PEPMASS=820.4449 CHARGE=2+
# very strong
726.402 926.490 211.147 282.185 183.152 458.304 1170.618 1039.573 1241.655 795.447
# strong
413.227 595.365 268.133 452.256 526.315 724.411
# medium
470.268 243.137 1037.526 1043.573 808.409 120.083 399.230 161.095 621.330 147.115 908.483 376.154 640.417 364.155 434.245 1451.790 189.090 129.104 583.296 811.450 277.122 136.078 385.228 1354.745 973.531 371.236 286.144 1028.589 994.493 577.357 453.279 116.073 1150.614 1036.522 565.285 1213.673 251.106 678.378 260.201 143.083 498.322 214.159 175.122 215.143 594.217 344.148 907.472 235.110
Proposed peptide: STPLAMLMAEHPTLK [99%]
Modifications: none
Theoretical neutral mass: 1638.8473 Da
Matched intensity: 75%
Bond coverage: 12 of 14
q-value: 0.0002
From protein: 2-succinyl-5-enolpyruvyl-6-hydroxy-3-cyclohexene-1-carboxylate synthase (menD, A0A1D2LSD9)
Position in protein: 35-49
Taxon: Brochothrix thermosphacta
Identified fragments: y1 at 147.12, y2 at 260.20, y4 at 458.30, y5 at 595.37, y6 at 724.41, y7 at 795.45, y8 at 926.49, y9 at 1039.57, y10 at 1170.62, y11 at 1241.66, y11^2 at 621.33, y12 at 1354.75, y13 at 1451.79, y13^2 at 726.40, b2 at 189.09, b3 at 286.14, b4 at 399.23, b5 at 470.27, y1-H2O at 129.10, y5-H2O at 577.36, y8-H2O at 908.48, b3-H2O at 268.13, b5-H2O at 452.26, b6-H2O at 583.30, a2 at 161.10, a4 at 371.24, int(PL-CO) at 183.15, int(PL) at 211.15, int(TL) at 215.14, int(PLA) at 282.19, int(PLAM) at 413.23, int(PLAML) at 526.32

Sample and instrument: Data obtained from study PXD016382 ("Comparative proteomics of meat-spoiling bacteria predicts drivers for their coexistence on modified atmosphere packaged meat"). Sample conditions: material: bacterial cells; medium: meat simulation medium; time: exponential growth phase. Peptides were generated by digestion with trypsin. Fragment spectra were generated by HCD and measured on Q Exactive HF-X.